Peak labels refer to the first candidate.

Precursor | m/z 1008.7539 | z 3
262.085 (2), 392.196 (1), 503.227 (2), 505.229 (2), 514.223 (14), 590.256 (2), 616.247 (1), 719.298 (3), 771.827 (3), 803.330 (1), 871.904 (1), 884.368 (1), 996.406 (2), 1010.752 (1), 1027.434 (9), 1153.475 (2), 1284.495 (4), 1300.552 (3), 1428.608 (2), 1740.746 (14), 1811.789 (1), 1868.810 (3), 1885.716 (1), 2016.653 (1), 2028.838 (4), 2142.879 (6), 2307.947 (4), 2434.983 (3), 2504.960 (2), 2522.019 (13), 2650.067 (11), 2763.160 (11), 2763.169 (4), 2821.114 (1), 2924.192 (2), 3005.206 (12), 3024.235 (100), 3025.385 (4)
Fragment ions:
262.085	b2
503.227	b4
514.223	y9(2+)
590.256	b5
616.247	y5
719.298	b6
771.827	y13(2+)
996.406	b8
1027.434	y9
1153.475	y20(2+)
1284.495	b11
1300.552	y11
1428.608	y12
1740.746	y15
1811.789	y16
1868.810	y17
2028.838	y18
2142.879	y19
2434.983	y21
2522.019	y22
2650.067	y23
2763.169	y24
2821.114	b24
3024.235	prec
Likeliest peptide: TC[+57.0215]LQSEYNC[+57.0215]GAPTNQC[+57.0215]IPGAWHC[+57.0215]DGK
Conf.: 0.99
Could also be: n/a
PTMs: carbamidomethylation on C2, carbamidomethylation on C9, carbamidomethylation on C16 and carbamidomethylation on C23
Formula: C124H186N38O43S4
Explained intensity: 82%
Backbone bonds with an ion: 16 of 25
From protein: Low-density lipoprotein receptor-like (ldlrb, A0A8D0DDB6)
Residues: 73-98
Residues the ladder does not order: T1-C2, P12-T13, C16-I17, P18-W21, H22-D24, G25-K26

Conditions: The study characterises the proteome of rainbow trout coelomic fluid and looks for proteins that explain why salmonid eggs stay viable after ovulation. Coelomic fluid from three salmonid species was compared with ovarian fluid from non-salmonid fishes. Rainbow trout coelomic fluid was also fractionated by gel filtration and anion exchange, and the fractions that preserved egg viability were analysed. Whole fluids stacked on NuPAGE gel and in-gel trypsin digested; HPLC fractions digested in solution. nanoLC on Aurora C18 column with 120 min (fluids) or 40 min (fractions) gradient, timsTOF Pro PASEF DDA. Digestion protease: trypsin. Acquired on timsTOF Pro.